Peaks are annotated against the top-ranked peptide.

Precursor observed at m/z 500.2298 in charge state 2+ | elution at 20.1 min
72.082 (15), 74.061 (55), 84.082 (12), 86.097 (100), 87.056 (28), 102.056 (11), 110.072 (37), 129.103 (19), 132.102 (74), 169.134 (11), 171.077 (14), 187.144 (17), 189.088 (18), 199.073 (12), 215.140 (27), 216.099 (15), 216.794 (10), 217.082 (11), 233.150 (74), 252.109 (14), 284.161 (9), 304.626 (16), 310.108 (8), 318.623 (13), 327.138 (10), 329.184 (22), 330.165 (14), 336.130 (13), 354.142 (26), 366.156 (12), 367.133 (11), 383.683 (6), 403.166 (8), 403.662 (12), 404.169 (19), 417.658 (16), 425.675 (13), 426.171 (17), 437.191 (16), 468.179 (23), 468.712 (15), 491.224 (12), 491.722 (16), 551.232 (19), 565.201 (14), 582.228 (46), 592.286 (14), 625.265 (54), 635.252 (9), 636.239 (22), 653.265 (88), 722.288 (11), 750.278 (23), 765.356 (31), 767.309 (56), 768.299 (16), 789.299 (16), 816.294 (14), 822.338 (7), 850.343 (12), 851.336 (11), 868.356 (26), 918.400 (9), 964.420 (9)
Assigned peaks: 132.10 is y1 +I, 233.15 is y2 +T, 217.08 is b2 +SE, 354.14 is b3 +H, 582.23 is b5 +NN, 653.27 is b6 +A, 327.14 is b6^2, 767.31 is b7 +N, 868.36 is b8 +T, 215.14 is y2-H2O, 329.18 is y3-H2O, 330.17 is y3-NH3, 383.68 is y7-NH3^2, 199.07 is b2-H2O, 336.13 is b3-H2O, 565.20 is b5-NH3, 635.25 is b6-H2O, 636.24 is b6-NH3, 318.62 is b6-NH3^2, 750.28 is b7-NH3, 850.34 is b8-H2O, 851.34 is b8-NH3, 425.68 is b8-H2O^2, 426.17 is b8-NH3^2, 189.09 is a2, 491.22 is precursor-H2O^2, 216.10 is int(NT), 252.11 is int(HN), 366.16 is int(HNN), 437.19 is int(HNNA), 74.06 is imm(T), 86.10 is imm(L/I), 87.06 is imm(N), 102.06 is imm(E), 110.07 is imm(H)
Candidate: SEHNNANTI (confident, 99%)
Modifications: none; Chemical formula: C39H62N14O17; Intensity explained: 68%; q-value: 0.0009; Protein: Probable E3 ubiquitin-protein ligase HERC3 (HERC3, Q15034); Species: Homo sapiens; Order not fixed by the main ion series: S1-E2

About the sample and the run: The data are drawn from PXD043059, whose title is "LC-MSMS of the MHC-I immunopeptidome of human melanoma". This sample is of Homo sapiens origin. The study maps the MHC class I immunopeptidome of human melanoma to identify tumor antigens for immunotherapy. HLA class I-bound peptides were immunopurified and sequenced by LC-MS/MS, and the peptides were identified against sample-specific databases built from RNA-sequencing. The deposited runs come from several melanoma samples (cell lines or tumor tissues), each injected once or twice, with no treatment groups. The sample: extract: MHC class I immunoprecipitated peptides. The analysis was done without digesting the sample with a protease. Acquisition was done on orbitrap.